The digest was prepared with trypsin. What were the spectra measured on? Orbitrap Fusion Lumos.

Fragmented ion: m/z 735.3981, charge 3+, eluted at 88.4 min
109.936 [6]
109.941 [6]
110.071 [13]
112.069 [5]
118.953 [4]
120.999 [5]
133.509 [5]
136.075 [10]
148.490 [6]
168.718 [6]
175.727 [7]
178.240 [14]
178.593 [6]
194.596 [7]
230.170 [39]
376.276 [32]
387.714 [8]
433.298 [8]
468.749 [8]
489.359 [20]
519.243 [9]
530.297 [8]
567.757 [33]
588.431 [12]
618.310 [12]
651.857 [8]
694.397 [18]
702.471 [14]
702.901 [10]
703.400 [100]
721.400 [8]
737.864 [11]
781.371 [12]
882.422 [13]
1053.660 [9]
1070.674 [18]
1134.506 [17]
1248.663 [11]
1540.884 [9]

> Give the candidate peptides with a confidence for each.
[TMT6plex]-EC[Carbamidomethyl]VYTHDPTGLNVLK[TMT6plex]
Certainty: 99%

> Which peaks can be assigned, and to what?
[(703.40, "y11-18^2"), (230.17, "whole tag"), (567.76, "b7^2"), (376.28, "y1"), (489.36, "y2"), (1070.67, "y8"), (1134.51, "b7"), (702.47, "y4"), (882.42, "b5"), (110.07, "H immonium"), (781.37, "b4"), (618.31, "b3"), (588.43, "y3"), (136.08, "Y immonium"), (519.24, "b2")]

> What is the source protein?
Stabilin 1 (STAB1, A0ABI8A9R0), residues 691 to 705.

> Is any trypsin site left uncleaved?
There are none.

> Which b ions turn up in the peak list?
b2, b3, b4, b5 and b7.